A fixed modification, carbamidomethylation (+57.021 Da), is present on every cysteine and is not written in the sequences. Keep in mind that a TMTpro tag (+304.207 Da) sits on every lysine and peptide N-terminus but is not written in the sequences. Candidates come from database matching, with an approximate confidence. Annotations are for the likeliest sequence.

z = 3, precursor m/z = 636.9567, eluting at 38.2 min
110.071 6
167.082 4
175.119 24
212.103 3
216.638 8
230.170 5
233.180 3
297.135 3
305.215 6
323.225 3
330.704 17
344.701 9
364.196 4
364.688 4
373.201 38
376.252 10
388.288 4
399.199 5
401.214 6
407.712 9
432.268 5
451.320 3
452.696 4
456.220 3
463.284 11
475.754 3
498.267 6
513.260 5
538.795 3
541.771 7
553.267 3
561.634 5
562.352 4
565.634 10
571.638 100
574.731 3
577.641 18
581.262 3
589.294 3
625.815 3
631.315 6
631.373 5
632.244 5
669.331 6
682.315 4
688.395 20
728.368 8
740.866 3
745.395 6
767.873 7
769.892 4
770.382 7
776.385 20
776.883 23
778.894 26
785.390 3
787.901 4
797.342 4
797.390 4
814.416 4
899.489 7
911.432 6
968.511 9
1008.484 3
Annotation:
175.119 → y(1) +R
432.268 → y(3) +TR
216.638 → y(3)(2+)
745.395 → y(6) +PSE
373.201 → y(6)(2+)
376.252 → b(1) +A
463.284 → b(2) +S
562.352 → b(3) +V
631.315 → y(5)-NH3
728.368 → y(6)-NH3
364.196 → y(6)-H2O(2+)
364.688 → y(6)-NH3(2+)
814.416 → y(7)-H3PO4
407.712 → y(7)-H3PO4(2+)
513.260 → y(9)-H3PO4(2+)
541.771 → y(10)-H3PO4(2+)
631.373 → b(4)-H3PO4
688.395 → b(5)-H3PO4
899.489 → b(7)-H3PO4
305.215 → tag ion
Sequence: ASVS(ph)GPNS(ph)PSETRR
Confidence: 99%
Molecular formula: C65[13C]7H124N22[15N]2O32P2; Precursor mass error: +1.0 ppm; Share of listed intensity explained: 34%; Bond coverage: 6 of 13; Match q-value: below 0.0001; Organism: Homo sapiens

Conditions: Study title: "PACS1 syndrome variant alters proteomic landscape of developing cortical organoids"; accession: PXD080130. organism=Homo sapiens. Sample details: material: cortical organoids. Enzyme used for proteolysis: trypsin. Setup: Orbitrap Fusion Lumos, HCD.